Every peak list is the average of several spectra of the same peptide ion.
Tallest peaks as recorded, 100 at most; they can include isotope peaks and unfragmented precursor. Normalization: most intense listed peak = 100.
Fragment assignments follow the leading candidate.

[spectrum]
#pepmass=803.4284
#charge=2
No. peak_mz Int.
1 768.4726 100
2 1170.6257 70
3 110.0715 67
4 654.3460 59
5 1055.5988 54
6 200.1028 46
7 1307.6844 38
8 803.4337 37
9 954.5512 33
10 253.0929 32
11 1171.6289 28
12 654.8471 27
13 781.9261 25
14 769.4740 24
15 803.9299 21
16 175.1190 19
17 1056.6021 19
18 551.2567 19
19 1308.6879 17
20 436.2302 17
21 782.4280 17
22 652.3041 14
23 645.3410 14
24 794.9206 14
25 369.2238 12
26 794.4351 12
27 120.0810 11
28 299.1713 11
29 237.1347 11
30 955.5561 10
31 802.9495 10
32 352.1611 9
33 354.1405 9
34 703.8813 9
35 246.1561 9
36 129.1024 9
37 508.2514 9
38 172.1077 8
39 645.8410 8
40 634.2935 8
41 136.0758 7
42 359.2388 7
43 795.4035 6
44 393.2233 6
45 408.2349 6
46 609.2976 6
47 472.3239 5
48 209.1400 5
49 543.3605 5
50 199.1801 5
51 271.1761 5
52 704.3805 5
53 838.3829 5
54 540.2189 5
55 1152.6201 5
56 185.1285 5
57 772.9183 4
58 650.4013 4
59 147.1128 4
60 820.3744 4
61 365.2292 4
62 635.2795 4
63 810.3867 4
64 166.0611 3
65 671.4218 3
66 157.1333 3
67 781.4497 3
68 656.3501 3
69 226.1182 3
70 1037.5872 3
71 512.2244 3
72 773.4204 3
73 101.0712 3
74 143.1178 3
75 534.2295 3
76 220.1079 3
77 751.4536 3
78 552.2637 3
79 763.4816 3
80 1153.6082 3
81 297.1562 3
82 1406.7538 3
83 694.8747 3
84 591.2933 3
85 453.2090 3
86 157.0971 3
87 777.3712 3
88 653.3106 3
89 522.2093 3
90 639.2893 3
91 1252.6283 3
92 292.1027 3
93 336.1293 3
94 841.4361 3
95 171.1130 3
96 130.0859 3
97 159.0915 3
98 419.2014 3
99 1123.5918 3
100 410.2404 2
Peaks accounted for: imm. Q = 101.0712 | imm. H = 110.0715 | int. AL-CO = 157.1333 | imm. W = 159.0915 | a2 = 172.1077 | y1 = 175.1190 | int. AL = 185.1285 | b2 = 200.1028 | int. VH-CO = 209.1400 | int. PQ = 226.1182 | int. VH = 237.1347 | y2 = 246.1561 | int. HD = 253.0929 | a3 = 271.1761 | int. PQA = 297.1562 | b3 = 299.1713 | int. HDT-H2O = 336.1293 | int. VHD = 352.1611 | int. HDT = 354.1405 | y3 = 359.2388 | a4 = 408.2349 | int. PQAL = 410.2404 | b4 = 436.2302 | int. VHDT = 453.2090 | y4 = 472.3239 | int. HDTW = 540.2189 | y5 = 543.3605 | b5 = 551.2567 | b5 M+1 = 552.2637 | b6-H2O = 634.2935 | y11-H2O++ = 645.3410 | y11-H2O++ M+1 = 645.8410 | b6 = 652.3041 | b6 M+1 = 653.3106 | y11++ = 654.3460 | y11++ M+1 = 654.8471 | y6 = 671.4218 | y12-H2O++ = 694.8747 | y12++ = 703.8813 | y12++ M+1 = 704.3805 | y7 = 768.4726 | y7 M+1 = 769.4740 | parent-NH3++ = 794.9206 | parent++ = 803.4337 | parent++ M+1 = 803.9299 | a7 = 810.3867 | b7-H2O = 820.3744 | b7 = 838.3829 | y8 = 954.5512 | y8 M+1 = 955.5561 | y9-H2O = 1037.5872 | y9 = 1055.5988 | y9 M+1 = 1056.6021 | y10-H2O = 1152.6201 | y10-NH3 = 1153.6082 | y10 = 1170.6257 | y10 M+1 = 1171.6289 | y11 = 1307.6844 | y11 M+1 = 1308.6879 | y12 = 1406.7538
Likeliest peptide: [+43.0058]-GVVHDTWPQALIAR
ID confidence: very high
Other candidates: none close
PTMs: carbamylation on the N-terminus; Formula: C72H112N22O20; Theoretical neutral mass: 1604.8423 Da; Protein match: PTS system galactitol-specific EIIA component (gatA, P69828); Protein positions: 30-43; Species: Escherichia coli; Order taken from the database: G1-V2

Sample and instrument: The material is from Escherichia coli. The technique used to fragment the peptides was HCD.